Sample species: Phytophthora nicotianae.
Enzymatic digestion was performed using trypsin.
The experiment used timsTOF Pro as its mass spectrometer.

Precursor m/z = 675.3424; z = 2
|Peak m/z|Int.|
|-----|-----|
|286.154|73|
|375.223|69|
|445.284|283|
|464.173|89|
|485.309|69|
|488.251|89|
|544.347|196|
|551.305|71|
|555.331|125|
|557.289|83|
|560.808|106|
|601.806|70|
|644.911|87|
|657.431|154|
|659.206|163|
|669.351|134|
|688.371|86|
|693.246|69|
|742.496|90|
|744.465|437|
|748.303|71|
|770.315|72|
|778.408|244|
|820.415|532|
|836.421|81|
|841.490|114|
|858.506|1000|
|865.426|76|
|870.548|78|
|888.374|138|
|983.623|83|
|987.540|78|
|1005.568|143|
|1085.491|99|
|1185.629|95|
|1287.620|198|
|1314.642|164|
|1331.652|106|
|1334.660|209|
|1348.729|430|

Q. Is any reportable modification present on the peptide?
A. None to report.

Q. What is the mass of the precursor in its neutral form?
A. 1348.670 Da, calculated as (m/z − 1.00728) × 2.

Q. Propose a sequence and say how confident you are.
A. DDNFNSIVNAIK
How sure: 99%
Next best: n/a

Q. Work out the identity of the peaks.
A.
858.51  y8
744.47  y7
445.28  y4
544.35  y5
657.43  y6
1005.57  y9
888.37  b8-NH3
841.49  y8-NH3
551.31  y10-H2O(2+)
693.25  b6

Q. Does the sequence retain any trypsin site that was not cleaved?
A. It has none.

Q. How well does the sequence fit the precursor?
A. Since the calculated m/z is 675.3384, the error works out to +5.9 ppm.